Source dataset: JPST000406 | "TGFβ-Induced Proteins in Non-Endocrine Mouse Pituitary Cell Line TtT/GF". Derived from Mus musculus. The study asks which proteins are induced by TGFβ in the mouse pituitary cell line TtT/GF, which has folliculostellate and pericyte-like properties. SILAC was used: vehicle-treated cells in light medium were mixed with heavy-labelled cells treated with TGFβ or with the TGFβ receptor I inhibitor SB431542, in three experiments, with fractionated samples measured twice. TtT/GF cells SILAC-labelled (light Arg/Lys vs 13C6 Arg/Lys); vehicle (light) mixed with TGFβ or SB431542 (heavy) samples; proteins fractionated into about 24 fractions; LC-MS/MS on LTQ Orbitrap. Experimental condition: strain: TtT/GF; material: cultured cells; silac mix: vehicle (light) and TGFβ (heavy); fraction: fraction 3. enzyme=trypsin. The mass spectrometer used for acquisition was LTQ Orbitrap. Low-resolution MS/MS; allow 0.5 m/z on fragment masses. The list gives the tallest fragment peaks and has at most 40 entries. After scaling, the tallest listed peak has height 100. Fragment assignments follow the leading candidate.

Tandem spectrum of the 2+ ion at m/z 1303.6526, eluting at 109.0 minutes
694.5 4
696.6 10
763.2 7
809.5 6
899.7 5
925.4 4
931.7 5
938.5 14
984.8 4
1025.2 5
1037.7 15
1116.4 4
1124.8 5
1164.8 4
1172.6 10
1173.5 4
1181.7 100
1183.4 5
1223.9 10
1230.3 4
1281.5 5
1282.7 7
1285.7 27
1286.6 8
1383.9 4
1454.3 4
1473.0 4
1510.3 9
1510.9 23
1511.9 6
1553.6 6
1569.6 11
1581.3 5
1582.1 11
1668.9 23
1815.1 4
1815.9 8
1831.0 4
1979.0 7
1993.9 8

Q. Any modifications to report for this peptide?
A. Yes. Modification list: a heavy SILAC label on K24.

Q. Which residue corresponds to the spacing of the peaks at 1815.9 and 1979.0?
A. Delta = 163.1; match: tyrosine (Y) (residue mass 163.1).

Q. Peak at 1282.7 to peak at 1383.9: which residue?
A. The two peaks differ by 101.2; this matches threonine (T), residue mass 101.0.

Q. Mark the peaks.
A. 696.6 = y6; 809.5 = y7; 1037.7 = y9; 1223.9 = y11; 1510.9 = y14; 1582.1 = y15; 1815.9 = y17; 1979.0 = y18; 1181.7 = y22^2; 1282.7 = b12; 1383.9 = b13; 1569.6 = b15; 1172.6 = y22-18^2; 1993.9 = b19-18; 938.5 = b8 or y8; 1668.9 = y16 or b16; 1511.9 = y14 13C

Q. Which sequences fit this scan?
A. MIPASQYFSAGETSVVELTAEELK[+6.0201]
Estimated probability: 99%

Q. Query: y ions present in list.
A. y6, y7, y9, y11, y14, y15, y17, y18 and y22.

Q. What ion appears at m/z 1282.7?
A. The ion b12 accounts for m/z 1282.7: the first 12 residues (MIPASQYFSAGE), charge 1+.

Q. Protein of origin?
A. Mitochondrial 10-formyltetrahydrofolate dehydrogenase (Aldh1l2, Q8K009), residues 320 to 343.